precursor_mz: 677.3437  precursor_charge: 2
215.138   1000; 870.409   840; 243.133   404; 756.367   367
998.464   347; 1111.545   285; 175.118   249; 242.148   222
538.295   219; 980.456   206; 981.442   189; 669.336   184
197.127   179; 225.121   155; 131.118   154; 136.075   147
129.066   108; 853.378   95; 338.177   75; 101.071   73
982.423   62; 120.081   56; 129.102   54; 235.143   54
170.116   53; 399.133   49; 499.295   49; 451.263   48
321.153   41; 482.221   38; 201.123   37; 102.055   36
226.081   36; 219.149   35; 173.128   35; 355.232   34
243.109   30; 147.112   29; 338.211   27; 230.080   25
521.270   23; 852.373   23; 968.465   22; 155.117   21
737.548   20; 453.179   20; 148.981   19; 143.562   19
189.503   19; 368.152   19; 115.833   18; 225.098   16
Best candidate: EILQNSMSLYR [very strong]
Chemical formula: C58H96N16O19S
Calculated monoisotopic mass: 1352.6758 Da
Error: -2.2 ppm
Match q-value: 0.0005
Protein match: Succinate dehydrogenase [ubiquinone] iron-sulfur subunit, mitochondrial (DASC09_049150, A0AAV5QSM2)
Location: 220-230
Precursor neutral mass: 1352.673 Da
Residues the ladder does not order: E1-I2
Peak identities:
- y1, 175.118
- y2, 338.177
- y3, 451.263
- y4, 538.295
- y5, 669.336
- y6, 756.367
- y7, 870.409
- y8, 998.464
- y9, 1111.545
- b2, 243.133
- y2-NH3, 321.153
- y4-NH3, 521.270
- y7-NH3, 853.378
- y8-H2O, 980.456
- y8-NH3, 981.442
- b2-H2O, 225.121
- a1, 102.055
- a2, 215.138
- internal-SL-CO, 173.128
- internal-SL, 201.123
- internal-LQ, 242.148
- internal-QN, 243.109
- internal-ILQ, 355.232
- imm. Q, 101.071
- imm. Y, 136.075

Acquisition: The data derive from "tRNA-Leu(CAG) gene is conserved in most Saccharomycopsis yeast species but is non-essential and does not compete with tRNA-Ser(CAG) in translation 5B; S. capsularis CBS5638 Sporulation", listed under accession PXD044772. The origin of the sample is Saccharomycopsis capsularis. The sample: strain: CBS5638; material: cells; treatment: sporulation; time: 24 days; medium: YM agar. Proteolysis: trypsin. The instrument in this experiment was Q Exactive. Multiply charged fragments may be listed at their singly charged m/z, since the data were charge-deconvoluted.